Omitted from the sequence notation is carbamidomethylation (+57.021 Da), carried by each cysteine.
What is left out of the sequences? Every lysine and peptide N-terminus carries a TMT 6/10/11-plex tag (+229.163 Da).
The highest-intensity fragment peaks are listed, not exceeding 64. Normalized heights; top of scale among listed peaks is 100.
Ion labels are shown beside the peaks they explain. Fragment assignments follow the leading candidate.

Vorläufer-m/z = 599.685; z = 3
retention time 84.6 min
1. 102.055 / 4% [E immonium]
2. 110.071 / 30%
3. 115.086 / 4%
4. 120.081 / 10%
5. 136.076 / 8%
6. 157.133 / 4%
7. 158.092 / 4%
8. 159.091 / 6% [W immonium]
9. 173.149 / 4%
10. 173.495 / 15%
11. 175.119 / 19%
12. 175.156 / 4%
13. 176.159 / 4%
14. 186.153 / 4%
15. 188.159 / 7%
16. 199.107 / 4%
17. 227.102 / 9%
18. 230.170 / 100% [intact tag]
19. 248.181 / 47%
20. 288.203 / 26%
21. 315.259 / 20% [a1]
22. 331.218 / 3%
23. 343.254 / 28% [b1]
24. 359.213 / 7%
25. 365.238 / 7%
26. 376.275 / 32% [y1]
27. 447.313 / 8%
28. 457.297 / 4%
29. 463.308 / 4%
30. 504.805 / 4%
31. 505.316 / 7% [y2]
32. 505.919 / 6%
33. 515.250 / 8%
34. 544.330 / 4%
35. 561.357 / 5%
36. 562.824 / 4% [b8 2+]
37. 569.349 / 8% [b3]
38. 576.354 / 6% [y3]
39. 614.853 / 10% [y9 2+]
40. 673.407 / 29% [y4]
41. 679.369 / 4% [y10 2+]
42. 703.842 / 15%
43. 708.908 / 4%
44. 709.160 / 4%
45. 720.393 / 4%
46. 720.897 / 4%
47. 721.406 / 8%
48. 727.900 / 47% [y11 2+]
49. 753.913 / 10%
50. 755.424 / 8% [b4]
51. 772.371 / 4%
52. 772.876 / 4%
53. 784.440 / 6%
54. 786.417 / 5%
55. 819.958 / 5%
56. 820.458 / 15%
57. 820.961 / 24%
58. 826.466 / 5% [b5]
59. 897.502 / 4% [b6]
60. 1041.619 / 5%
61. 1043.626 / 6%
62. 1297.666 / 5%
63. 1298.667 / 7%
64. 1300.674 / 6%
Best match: LPEWAAARPAEK (99%)
Chemical formula: C77[13C]8H135N19[15N]2O21 | Monoisotopic mass: 1796.0350 Da | Backbone bonds with an ion: 10 of 11 | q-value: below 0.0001 | Observed mass: 1796.033 Da

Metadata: The biological material was derived from Sus scrofa domesticus. Sample conditions: strain: Large White; material: myocardial tissue. Digestion protease: trypsin. Spectra were acquired by HCD fragmentation; the instrument was Orbitrap Fusion.